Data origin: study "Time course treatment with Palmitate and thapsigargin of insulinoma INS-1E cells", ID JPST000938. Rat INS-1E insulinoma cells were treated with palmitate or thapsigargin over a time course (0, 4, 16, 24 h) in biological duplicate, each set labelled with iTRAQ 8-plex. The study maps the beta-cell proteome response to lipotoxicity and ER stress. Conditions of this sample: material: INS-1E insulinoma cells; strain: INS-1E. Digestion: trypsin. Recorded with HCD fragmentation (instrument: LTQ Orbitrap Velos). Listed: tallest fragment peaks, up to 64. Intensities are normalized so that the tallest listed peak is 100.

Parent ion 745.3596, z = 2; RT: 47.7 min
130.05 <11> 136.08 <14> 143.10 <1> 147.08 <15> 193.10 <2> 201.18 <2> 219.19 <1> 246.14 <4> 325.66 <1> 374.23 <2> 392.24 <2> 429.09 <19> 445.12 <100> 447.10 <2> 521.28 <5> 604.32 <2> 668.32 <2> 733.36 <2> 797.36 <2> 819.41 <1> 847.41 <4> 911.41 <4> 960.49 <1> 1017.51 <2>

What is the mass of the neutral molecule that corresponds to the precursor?
From (m/z − 1.00728) × 2 we get 1488.705 Da.

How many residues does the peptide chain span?
10 amino acid residues.

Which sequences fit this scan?
(+304.21)-SEM(+15.99)ENLGYVQ [0.99]

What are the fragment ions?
{"130.05": "y1-NH3+", "136.08": "imm Y", "147.08": "y1+", "246.14": "y2+", "392.24": "b1+", "521.28": "b2+", "604.32": "b3-CH4SO+", "668.32": "b3+", "733.36": "b4-CH4SO+", "797.36": "b4+", "847.41": "b5-CH4SO+", "911.41": "b5+", "960.49": "b6-CH4SO+", "1017.51": "b7-CH4SO+"}

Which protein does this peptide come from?
Zinc finger matrin-type protein 3 (Zmat3, O08781, Rattus norvegicus), residues 280 to 289.

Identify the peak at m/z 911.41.
At m/z 911.41: b5+, corresponding to the first 5 residues (SEMEN), charge 1+.

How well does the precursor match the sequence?
The calculated m/z equals 745.3609; accordingly, the error equals -1.8 ppm.

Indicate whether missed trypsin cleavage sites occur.
No missed cleavages.